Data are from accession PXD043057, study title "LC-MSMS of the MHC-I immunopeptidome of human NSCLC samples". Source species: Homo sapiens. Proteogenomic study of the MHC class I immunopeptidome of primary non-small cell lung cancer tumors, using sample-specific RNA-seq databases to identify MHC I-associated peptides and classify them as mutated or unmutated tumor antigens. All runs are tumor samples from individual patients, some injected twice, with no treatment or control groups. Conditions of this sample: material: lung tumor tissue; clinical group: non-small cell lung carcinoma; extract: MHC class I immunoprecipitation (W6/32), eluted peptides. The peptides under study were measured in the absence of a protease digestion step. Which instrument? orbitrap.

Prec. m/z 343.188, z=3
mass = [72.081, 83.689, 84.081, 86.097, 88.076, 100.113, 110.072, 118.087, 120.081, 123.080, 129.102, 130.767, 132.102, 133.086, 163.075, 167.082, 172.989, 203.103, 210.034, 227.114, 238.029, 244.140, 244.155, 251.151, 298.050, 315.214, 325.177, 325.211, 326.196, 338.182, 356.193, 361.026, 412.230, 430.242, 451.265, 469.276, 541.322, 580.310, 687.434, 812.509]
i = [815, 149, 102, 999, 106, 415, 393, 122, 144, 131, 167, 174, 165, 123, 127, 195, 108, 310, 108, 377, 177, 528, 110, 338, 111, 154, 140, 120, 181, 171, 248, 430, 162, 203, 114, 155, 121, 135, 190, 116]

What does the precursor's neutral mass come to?
Neutral mass = 3 × (m/z − 1.00728) = 1026.542 Da.

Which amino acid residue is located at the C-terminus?
Residue: leucine or isoleucine (L/I).

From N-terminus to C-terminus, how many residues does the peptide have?
Peptide length = 9 residues.

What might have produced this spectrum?
1. SRVSEIHSL, 99%

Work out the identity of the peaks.
immonium V (72.081), immonium L/I (86.097), immonium H (110.072), y(1) (132.102), b(2)-NH3 (227.114), b(2) (244.140), int(IH) (251.151), a(3) (315.214), y(3)-H2O (338.182), y(3) (356.193), b(4)-H2O (412.230), b(4) (430.242), y(4)-H2O (451.265), y(4) (469.276), y(5)-H2O (580.310)

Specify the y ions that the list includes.
y1, y3 and y4.